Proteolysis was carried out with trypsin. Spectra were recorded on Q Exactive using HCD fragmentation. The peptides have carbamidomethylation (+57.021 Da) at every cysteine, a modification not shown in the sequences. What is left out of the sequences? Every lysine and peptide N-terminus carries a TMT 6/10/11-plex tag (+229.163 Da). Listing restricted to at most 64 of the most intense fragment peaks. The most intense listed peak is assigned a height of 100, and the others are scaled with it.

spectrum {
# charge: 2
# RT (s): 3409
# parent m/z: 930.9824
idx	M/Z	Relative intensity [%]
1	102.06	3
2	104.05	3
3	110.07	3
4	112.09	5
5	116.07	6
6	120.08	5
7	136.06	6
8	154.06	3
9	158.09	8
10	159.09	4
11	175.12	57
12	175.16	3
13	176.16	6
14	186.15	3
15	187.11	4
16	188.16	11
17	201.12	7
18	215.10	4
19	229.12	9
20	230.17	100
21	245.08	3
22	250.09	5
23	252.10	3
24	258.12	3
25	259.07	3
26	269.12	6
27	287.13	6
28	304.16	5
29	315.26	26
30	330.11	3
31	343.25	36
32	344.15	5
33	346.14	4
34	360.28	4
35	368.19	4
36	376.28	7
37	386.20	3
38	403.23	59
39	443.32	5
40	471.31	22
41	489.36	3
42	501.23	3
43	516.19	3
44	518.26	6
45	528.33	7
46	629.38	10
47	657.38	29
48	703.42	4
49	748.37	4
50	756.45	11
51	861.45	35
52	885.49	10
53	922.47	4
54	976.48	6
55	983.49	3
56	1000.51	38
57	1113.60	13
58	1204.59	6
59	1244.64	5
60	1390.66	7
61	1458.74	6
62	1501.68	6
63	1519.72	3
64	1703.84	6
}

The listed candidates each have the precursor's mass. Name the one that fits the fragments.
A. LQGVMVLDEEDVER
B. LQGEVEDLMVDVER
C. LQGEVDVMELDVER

Which one? B, LQGEVEDLMVDVER. The b and y ion matches total 9 for A, 19 for B and 12 for C.

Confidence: near certain
Peak labels:
102.06: imm(E)
104.05: imm(M)
112.09: imm(R-NH3)
158.09: y1-NH3
175.12: y1
187.11: int VD-CO
201.12: int EV-CO
215.10: int VD
229.12: int EV
230.17: whole tag
245.08: int ED
287.13: y2-NH3
304.16: y2
315.26: a1
343.25: b1
344.15: int VED
346.14: int MVD
386.20: y3-NH3
403.23: y3
443.32: a2
471.31: b2
501.23: y4-NH3
518.26: y4
528.33: b3
629.38: a4
657.38: b4
748.37: y6
756.45: b5
861.45: y7
885.49: b6
922.47: precursor-NH3 2+
976.48: y8
983.49: b7-NH3
1000.51: b7
1113.60: b8
1204.59: y10
1244.64: b9
1390.66: y12
1458.74: b11
1501.68: y13-NH3